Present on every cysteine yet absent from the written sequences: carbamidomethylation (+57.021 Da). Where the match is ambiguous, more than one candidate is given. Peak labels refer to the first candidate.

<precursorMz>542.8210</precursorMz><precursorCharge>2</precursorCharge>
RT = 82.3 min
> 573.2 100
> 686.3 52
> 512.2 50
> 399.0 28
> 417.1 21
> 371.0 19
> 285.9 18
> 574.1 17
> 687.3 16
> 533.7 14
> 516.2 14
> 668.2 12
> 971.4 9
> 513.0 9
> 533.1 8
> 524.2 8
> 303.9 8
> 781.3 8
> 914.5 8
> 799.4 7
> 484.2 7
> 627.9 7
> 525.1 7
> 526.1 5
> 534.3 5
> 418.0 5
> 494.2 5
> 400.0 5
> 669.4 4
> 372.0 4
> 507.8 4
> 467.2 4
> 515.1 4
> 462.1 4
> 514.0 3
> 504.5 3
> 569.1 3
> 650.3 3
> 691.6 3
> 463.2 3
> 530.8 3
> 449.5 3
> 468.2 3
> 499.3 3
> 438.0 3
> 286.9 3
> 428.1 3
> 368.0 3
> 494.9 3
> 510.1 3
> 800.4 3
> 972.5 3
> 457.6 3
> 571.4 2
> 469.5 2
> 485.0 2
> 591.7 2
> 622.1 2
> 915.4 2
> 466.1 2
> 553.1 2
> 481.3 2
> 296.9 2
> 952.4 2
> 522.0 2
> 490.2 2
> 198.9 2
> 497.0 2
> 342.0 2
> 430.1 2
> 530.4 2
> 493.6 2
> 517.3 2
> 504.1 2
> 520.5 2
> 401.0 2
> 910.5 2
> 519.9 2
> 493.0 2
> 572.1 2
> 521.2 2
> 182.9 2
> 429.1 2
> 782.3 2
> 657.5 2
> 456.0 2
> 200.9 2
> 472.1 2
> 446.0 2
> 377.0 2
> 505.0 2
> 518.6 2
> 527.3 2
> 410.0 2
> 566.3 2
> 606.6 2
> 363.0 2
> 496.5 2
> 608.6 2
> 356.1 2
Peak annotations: 285.9 = b3, 371.0 = a4, 399.0 = b4, 400.0 = b4 M+1, 417.1 = y3, 418.0 = y3 M+1, 494.2 = b5-H2O, 512.2 = b5, 513.0 = b5 M+1, 516.2 = y4, 517.3 = y4 M+1, 533.7 = parent-H2O^2, 569.1 = b6, 573.2 = y5, 574.1 = y5 M+1, 650.3 = b7-H2O, 668.2 = b7, 669.4 = b7 M+1, 686.3 = y6, 687.3 = y6 M+1, 799.4 = y7, 800.4 = y7 M+1, 910.5 = b9, 914.5 = y8, 915.4 = y8 M+1, 971.4 = y9, 972.5 = y9 M+1
Sequence: IGDILGVLER [about even] or IGDIIGVLER [about even]
The sequence fits with Ile and with Leu.

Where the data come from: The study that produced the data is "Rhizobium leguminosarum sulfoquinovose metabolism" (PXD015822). The origin of the sample is Rhizobium cf. leguminosarum. The sample: material: whole cell lysate; treatment: sulfoquinovose. Protease for the digest: trypsin. Measured on LTQ Orbitrap Elite (CID). Expect fragment mass errors of up to 0.5 m/z.